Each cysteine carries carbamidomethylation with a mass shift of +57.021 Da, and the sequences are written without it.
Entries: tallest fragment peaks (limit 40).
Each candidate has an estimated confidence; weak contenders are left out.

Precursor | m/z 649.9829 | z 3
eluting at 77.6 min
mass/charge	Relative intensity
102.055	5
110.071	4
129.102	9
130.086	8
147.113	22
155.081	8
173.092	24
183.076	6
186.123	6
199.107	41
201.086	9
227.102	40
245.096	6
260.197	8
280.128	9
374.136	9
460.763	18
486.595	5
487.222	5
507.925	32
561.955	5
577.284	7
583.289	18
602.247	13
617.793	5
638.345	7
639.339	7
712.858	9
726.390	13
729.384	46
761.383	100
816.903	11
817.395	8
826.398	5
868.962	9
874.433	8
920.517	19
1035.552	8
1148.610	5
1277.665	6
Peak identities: [(147.113, "y1 +K"), (260.197, "y2 +I"), (638.345, "y6"), (920.517, "y9 +GPK"), (460.763, "y9^2"), (1035.552, "y10 +D"), (1277.665, "y12 +EL"), (639.339, "y12^2"), (712.858, "y13^2 +M(+15.99)"), (761.383, "y14^2 +P"), (874.433, "y16^2 +PE"), (583.289, "y16^3"), (201.086, "b2 +EA"), (129.102, "y1-18"), (130.086, "y1-17"), (729.384, "y14-64^2"), (816.903, "y15-18^2"), (817.395, "y15-17^2"), (183.076, "b2-18"), (280.128, "b3-18"), (102.055, "a1"), (173.092, "a2"), (155.081, "internal-GP"), (186.123, "internal-KG"), (199.107, "internal-PE-28"), (227.102, "internal-PE"), (245.096, "internal-PM(+15.99)"), (374.136, "internal-EPM(+15.99)"), (487.222, "internal-PM(+15.99)EL"), (602.247, "internal-PM(+15.99)ELD")]
Suggested sequence: EAPEPM(+15.99)ELDGPKGTGYIK
Confidence in the match: confident, 99%
Could also be: none found
Theoretical neutral mass: 1946.9295 Da | Precursor error: -1.4 ppm | Share of listed intensity explained: 85% | Neutral mass: 1946.927 Da | Residues the ladder does not order: E1-A2, P3-E4, E7-L8, G10-K12, G13-Y16

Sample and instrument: Material from Homo sapiens was analysed. Digestion enzyme: trypsin. MS/MS fragmentation: HCD.